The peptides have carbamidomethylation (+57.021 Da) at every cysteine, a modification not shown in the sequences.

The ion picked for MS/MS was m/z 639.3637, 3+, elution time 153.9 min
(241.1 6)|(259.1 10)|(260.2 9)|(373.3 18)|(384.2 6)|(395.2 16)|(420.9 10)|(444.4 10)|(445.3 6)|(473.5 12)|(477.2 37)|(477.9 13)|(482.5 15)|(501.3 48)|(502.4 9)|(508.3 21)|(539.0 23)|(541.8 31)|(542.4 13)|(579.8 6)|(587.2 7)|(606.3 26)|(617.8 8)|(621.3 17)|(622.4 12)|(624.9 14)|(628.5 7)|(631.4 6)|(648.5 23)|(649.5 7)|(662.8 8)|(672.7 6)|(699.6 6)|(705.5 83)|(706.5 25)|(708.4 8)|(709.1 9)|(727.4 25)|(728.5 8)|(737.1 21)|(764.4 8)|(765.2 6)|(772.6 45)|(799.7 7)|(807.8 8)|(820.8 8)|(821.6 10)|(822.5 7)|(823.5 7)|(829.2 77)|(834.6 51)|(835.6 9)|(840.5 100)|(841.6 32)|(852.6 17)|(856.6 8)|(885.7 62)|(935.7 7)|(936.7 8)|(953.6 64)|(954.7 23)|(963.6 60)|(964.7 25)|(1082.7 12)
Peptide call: [+43.0058]-KIVLDDLIEEGFGALIK - weak / K[+43.0058]IVLDDLIEEGFGALIK - very weak
The site of the modification is ambiguous.
Precursor neutral mass: 1915.069 Da
Ions assigned for the leading candidate:
(241.1 6) = ?|(259.1 10) = ?|(260.2 9) = y2|(373.3 18) = y3|(384.2 6) = b3|(395.2 16) = ?|(420.9 10) = b7^2|(444.4 10) = y4|(445.3 6) = ?|(473.5 12) = ?|(477.2 37) = b8^2|(477.9 13) = ?|(482.5 15) = y9^2|(501.3 48) = y5|(502.4 9) = y5 13C|(508.3 21) = ?|(539.0 23) = y10^2|(541.8 31) = b9^2|(542.4 13) = ?|(579.8 6) = ?|(587.2 7) = ?|(606.3 26) = b10^2|(617.8 8) = ?|(621.3 17) = ?|(622.4 12) = ?|(624.9 14) = ?|(628.5 7) = ?|(631.4 6) = y6-17|(648.5 23) = y6|(649.5 7) = y6 13C|(662.8 8) = ?|(672.7 6) = ?|(699.6 6) = ?|(705.5 83) = y7|(706.5 25) = y7 13C|(708.4 8) = b12^2|(709.1 9) = ?|(727.4 25) = b6|(728.5 8) = b6 13C|(737.1 21) = b13^2|(764.4 8) = ?|(765.2 6) = ?|(772.6 45) = b14^2|(799.7 7) = ?|(807.8 8) = ?|(820.8 8) = ?|(821.6 10) = ?|(822.5 7) = ?|(823.5 7) = ?|(829.2 77) = b15^2|(834.6 51) = y8|(835.6 9) = y8 13C|(840.5 100) = b7|(841.6 32) = b7 13C|(852.6 17) = ?|(856.6 8) = ?|(885.7 62) = b16^2|(935.7 7) = ?|(936.7 8) = ?|(953.6 64) = b8|(954.7 23) = b8 13C|(963.6 60) = y9|(964.7 25) = y9 13C|(1082.7 12) = b9

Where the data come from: Taxonomy: Bacillus subtilis subsp. subtilis str. 168. Sample details: strain: 168 trp+; material: cells; extract: Lys-C digest; method: LTQ Orbitrap Elite, CID. Fragmentation was carried out by CID. Expect fragment mass errors of up to 0.5 m/z.